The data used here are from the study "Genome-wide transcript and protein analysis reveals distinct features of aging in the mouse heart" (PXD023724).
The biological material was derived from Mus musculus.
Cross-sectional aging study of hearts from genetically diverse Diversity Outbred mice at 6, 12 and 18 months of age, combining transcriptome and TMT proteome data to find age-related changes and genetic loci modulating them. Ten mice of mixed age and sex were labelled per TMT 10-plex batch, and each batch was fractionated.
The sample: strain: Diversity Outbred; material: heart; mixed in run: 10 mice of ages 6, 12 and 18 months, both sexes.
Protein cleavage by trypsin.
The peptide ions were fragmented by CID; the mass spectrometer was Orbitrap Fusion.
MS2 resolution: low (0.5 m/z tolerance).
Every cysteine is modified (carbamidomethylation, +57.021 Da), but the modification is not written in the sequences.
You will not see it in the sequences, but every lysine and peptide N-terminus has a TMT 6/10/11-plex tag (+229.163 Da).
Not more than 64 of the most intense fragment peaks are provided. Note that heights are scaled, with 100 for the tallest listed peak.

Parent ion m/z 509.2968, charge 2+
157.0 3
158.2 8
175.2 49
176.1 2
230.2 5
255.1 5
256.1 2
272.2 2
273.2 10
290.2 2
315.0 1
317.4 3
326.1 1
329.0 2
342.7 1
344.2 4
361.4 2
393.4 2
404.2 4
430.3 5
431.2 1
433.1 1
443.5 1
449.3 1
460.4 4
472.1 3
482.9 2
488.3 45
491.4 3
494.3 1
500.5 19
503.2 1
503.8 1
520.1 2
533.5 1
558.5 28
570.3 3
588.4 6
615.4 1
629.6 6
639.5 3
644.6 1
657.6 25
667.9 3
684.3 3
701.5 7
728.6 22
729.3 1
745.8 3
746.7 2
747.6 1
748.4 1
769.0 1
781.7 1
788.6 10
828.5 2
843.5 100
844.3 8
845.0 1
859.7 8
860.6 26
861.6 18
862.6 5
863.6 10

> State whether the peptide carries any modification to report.
Modifications to report: none.

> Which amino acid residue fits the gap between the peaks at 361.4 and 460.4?
Taking the difference yields 99.0, in agreement with valine (V), residue mass 99.1.

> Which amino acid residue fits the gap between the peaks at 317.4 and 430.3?
The gap amounts to 112.9; the matching residue is leucine or isoleucine (L/I) at residue mass 113.1.

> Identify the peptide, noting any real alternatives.
- SLQVADR, probability 99%

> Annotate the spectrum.
158.2: y1-NH3+, 175.2: y1+, 273.2: y2-NH3+, 317.4: b1+, 344.2: y3-NH3+, 361.4: y3+, 430.3: b2+, 431.2: b2+ iso1, 460.4: y4+, 500.5: precursor-H2O++, 558.5: b3+, 570.3: y5-H2O+, 588.4: y5+, 639.5: b4-H2O+, 657.6: b4+, 701.5: y6+, 728.6: b5+, 843.5: b6+

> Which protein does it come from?
Palmitoyl-protein thioesterase ABHD10, mitochondrial (Abhd10, Q6PE15), residues 248 to 254.

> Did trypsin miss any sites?
Missed sites: 0.

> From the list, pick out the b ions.
b1, b2, b3, b4, b5 and b6.